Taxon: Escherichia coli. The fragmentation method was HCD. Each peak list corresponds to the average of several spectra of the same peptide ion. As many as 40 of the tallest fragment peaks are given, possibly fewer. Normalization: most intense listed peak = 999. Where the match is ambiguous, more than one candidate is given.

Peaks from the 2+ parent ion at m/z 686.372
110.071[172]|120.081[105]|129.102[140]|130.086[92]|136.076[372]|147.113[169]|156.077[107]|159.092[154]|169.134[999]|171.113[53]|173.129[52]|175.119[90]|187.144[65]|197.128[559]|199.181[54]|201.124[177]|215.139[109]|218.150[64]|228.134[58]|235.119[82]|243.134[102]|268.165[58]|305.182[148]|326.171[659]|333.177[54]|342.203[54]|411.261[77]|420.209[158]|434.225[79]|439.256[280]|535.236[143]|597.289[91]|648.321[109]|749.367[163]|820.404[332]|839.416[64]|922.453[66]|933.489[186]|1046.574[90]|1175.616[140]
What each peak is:
mz,ion
147.113,y1 +K
218.150,y2 +A
305.182,y3 +S
420.209,y4 +D
535.236,y5 +D
648.321,y6 +L
749.367,y7 +T
820.404,y8 +A
933.489,y9 +I
1046.574,y10 +L
1175.616,y11 +E
197.128,b2 +PV
326.171,b3 +E
439.256,b4 +L
129.102,y1-H2O
130.086,y1-NH3
201.124,y2-NH3
169.134,a2
411.261,a4
187.144,internal TL-CO
215.139,internal TL
243.134,internal EL
342.203,internal VEL
Top candidate: PVELIATLDDSAK - firm, 99%
Molecular formula: C60H102N14O22
Share of listed intensity explained: 75%
Bond coverage: 11 of 12
Protein match: Alkyl hydroperoxide reductase subunit F (ahpF, P35340)
Residues: 20-32
Species: Escherichia coli